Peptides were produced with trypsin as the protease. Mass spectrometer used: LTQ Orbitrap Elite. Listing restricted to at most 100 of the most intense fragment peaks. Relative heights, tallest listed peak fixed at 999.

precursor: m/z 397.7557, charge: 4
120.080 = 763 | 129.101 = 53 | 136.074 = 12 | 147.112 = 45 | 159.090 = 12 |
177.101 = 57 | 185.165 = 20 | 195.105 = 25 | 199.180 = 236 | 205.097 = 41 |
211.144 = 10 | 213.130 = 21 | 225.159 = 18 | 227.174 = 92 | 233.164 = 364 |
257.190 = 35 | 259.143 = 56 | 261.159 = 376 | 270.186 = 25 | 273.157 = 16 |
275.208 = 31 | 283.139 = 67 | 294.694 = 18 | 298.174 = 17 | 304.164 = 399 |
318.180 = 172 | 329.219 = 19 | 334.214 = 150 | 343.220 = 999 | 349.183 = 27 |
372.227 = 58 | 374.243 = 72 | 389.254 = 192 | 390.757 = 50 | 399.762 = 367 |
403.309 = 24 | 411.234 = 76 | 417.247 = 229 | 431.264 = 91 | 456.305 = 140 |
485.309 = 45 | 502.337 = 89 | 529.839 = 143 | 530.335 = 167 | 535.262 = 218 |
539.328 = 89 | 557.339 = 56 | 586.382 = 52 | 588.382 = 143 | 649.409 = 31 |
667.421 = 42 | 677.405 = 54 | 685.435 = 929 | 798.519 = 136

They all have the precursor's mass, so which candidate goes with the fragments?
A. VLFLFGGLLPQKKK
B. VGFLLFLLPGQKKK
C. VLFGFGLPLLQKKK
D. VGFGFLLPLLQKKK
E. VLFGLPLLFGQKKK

The answer is B.

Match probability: 0.99
Fragment ions:
120.080: immonium F
129.101: a2
147.112: y1
177.101: int. GF-CO
199.180: int. LL-CO
205.097: int. GF
211.144: int. LP
227.174: int. LL
233.164: int. FL-CO
261.159: int. FL
275.208: y2
283.139: int. PGQ
294.694: y5(2+)
304.164: b3
318.180: int. GFL
343.220: y6(2+)
374.243: int. FLL
389.254: a4
399.762: y7(2+)
403.309: y3
411.234: int. PGQK
417.247: b4
431.264: int. GFLL
456.305: y8(2+)
502.337: a5
529.839: y9(2+)
530.335: b5
539.328: int. PGQKK
586.382: y10(2+)
588.382: y5
649.409: a6
677.405: b6
685.435: y6
798.519: y7